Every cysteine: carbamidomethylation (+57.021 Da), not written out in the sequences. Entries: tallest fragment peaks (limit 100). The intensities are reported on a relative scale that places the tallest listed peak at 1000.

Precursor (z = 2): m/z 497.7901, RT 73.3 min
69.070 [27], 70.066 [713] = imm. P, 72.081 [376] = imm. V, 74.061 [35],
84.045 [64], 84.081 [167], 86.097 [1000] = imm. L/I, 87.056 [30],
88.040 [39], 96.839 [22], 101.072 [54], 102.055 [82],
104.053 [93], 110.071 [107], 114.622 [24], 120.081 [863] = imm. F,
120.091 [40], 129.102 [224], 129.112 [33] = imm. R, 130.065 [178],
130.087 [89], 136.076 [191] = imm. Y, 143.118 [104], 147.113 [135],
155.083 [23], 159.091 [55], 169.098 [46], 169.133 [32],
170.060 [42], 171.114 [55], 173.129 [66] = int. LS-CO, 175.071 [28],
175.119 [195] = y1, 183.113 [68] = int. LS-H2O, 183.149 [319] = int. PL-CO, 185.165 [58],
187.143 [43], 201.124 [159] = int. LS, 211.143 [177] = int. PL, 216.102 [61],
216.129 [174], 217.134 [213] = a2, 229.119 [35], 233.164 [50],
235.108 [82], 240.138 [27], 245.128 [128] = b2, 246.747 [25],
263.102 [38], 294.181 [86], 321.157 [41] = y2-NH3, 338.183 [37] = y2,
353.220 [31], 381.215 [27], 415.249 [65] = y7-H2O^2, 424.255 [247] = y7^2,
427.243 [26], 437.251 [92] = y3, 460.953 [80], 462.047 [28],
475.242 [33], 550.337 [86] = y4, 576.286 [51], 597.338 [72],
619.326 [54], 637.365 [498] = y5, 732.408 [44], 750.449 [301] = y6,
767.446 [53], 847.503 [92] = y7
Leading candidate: FPLSLVYR 99%
Modified residues: none
Molecular formula: C49H75N11O11
Mass error: +0.9 ppm
Share of listed intensity explained: 67%
Backbone bonds with an ion: 7 of 7
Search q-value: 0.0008
Order not fixed by the main ion series: none

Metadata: The enzyme used for digestion was trypsin. Tandem mass spectra were obtained on Q Exactive HF-X by means of HCD fragmentation.